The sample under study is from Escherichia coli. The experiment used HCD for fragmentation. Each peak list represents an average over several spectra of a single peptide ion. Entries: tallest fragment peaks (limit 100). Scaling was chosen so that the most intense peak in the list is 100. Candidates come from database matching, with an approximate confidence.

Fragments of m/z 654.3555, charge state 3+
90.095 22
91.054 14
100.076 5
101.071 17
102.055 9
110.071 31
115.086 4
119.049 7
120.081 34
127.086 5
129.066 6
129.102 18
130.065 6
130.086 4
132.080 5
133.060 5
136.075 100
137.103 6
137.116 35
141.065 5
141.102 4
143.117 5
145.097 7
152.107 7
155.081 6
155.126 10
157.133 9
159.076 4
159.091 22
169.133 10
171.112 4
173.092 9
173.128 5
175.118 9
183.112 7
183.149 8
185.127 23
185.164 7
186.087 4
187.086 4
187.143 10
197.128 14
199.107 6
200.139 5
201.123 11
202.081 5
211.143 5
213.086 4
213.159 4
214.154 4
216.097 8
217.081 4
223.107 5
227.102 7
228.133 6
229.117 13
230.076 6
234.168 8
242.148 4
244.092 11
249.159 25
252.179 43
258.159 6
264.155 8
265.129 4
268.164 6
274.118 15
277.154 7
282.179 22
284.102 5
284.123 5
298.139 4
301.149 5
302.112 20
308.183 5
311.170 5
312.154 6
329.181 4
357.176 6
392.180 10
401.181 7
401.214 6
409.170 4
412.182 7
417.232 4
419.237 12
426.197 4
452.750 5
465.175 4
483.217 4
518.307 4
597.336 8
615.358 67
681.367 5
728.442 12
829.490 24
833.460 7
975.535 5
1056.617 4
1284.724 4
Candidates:
#1 LYDWVLDNITIPVHPR[+10.0083] [99%]
Modifications: a heavy SILAC label on R16
Explained intensity: 37%
Bonds covered: 11 of 15
Protein's organism: Escherichia coli
Residues whose order the peaks leave open: L1-Y2, W4-V5, L6-D7, N8-I9
Matched peaks:
* 185.127 = y1
* 282.179 = y2
* 419.237 = y3
* 518.307 = y4
* 615.358 = y5
* 308.183 = y5^2+
* 728.442 = y6
* 829.490 = y7
* 1056.617 = y9
* 1284.724 = y11
* 277.154 = b2
* 392.180 = b3
* 249.159 = a2
* 311.170 = int NIT-H2O
* 329.181 = int NIT
* 401.181 = int DWV
* 465.175 = int YDW
* 110.071 = imm. H
* 136.075 = imm. Y
* 159.091 = imm. W